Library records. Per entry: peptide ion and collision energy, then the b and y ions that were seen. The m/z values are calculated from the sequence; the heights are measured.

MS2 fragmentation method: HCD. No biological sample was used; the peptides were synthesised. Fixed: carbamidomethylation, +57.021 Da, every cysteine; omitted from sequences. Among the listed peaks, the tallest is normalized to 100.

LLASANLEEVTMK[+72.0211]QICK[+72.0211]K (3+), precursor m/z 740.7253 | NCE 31
```text
147.113  81% = y1
227.175  100% = b2
298.213  15% = b3
347.229  51% = y2
385.245  53% = b4
456.282  26% = b5
507.260  5% = y3
570.325  22% = b6
590.807  13% = y8(2+)
640.341  1% = y9(2+)
683.409  28% = b7
704.862  4% = y10(2+)
812.451  17% = b8
941.494  20% = b9
1040.562  11% = b10
1079.559  3% = y7
1141.610  7% = b11
1180.606  14% = y8
1272.650  3% = b12
1600.825  2% = b14
```

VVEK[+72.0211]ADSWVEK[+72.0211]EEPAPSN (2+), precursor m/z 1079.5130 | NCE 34
```text
133.061  3% = y1
199.144  3% = b2
220.093  20% = y2
317.146  100% = y3
388.183  7% = y4
485.235  24% = y5
528.303  4% = b4
714.367  5% = b6
987.478  6% = b8
1086.547  4% = b9
```

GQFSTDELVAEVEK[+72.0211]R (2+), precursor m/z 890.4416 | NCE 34
```text
175.119  74% = y1
186.087  74% = b2
333.156  12% = b3
375.235  19% = y2
420.188  8% = b4
504.278  16% = y3
603.346  23% = y4
732.389  17% = y5
803.426  100% = y6
902.494  67% = y7
1015.578  39% = y8
1144.621  39% = y9
1259.648  24% = y10
1360.695  26% = y11
1447.728  31% = y12
1594.796  12% = y13
```

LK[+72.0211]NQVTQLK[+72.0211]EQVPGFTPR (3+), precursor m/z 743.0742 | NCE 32
```text
175.119  7% = y1
260.648  1% = y4(2+)
272.172  12% = y2
289.158  1% = y5(2+)
314.207  18% = b2
328.192  6% = b5(2+)
337.685  22% = y6(2+)
373.219  6% = y3
378.716  1% = b6(2+)
387.219  1% = y7(2+)
428.250  7% = b3
451.248  1% = y8(2+)
499.287  2% = b8(2+)
520.288  3% = y4
556.309  9% = b4
577.309  8% = y5
599.346  4% = b9(2+)
615.828  1% = y10(2+)
655.377  14% = b5
663.867  1% = b10(2+)
674.362  100% = y6
756.425  4% = b6
773.430  12% = y7
777.430  1% = b12(2+)
884.484  7% = b7
901.489  10% = y8
978.525  3% = b16(2+)
997.568  12% = b8
1030.532  19% = y9
1197.684  3% = b9
1230.648  4% = y10
1326.726  1% = b10
1343.732  2% = y11
1454.785  1% = b11
1553.853  1% = b12
1572.838  1% = y13
1650.906  1% = b13
```

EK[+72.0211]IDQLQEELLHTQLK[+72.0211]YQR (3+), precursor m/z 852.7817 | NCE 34
```text
175.119  36% = y1
303.178  13% = y2
330.166  64% = b2
443.250  20% = b3
466.241  19% = y3
573.307  16% = y8(2+)
666.357  23% = y4
750.912  6% = y11(2+)
779.441  14% = y5
815.433  24% = y12(2+)
879.463  15% = y13(2+)
907.500  25% = y6
936.005  21% = y14(2+)
1000.034  8% = y15(2+)
1008.547  68% = y7
1057.547  37% = y16(2+)
1114.089  20% = y17(2+)
1145.606  100% = y8
1258.690  39% = y9
1371.774  12% = y10
1500.817  15% = y11
1629.859  18% = y12
1757.918  7% = y13
```

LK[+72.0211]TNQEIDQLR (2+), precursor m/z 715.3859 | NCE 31
```text
175.119  94% = y1
288.203  6% = y2
314.207  100% = b2
329.182  5% = b5(2+)
415.255  25% = b3
416.262  43% = y3
451.241  11% = y7(2+)
531.289  27% = y4
644.373  28% = y5
657.357  1% = b5
658.844  10% = y10(2+)
773.415  25% = y6
786.399  1% = b6
899.483  1% = b7
901.474  18% = y7
1015.517  28% = y8
1116.564  94% = y9
1316.680  5% = y10
```

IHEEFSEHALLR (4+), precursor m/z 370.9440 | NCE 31
```text
126.079  1% = b2(2+)
144.605  1% = y2(2+)
175.119  37% = y1
190.600  1% = b3(2+)
251.150  37% = b2
255.121  4% = b4(2+)
275.824  2% = y7(3+)
288.203  24% = y2
305.195  77% = y5(2+)
324.847  2% = y8(3+)
369.716  13% = y6(2+)
372.172  2% = b6(2+)
380.193  34% = b3
401.287  27% = y3
413.233  100% = y7(2+)
456.562  11% = y11(3+)
472.324  59% = y4
486.767  20% = y8(2+)
509.235  41% = b4
597.283  1% = b10(2+)
609.383  25% = y5
615.809  1% = y10(2+)
656.304  5% = b5
738.426  3% = y6
743.336  1% = b6
825.458  3% = y7
```

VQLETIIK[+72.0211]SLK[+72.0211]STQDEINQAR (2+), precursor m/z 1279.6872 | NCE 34
```text
175.119  45% = y1
228.134  50% = b2
246.156  17% = y2
341.218  25% = b3
374.215  17% = y3
470.261  18% = b4
488.258  30% = y4
571.309  13% = b5
601.342  17% = y5
684.393  22% = b6
730.384  41% = y6
797.477  8% = b7
845.411  15% = y7
973.470  19% = y8
1074.517  28% = y9
1109.582  8% = y18(2+)
1161.549  100% = y10
1361.666  58% = y11
1474.750  30% = y12
1561.782  88% = y13
1761.898  44% = y14
1874.982  22% = y15
```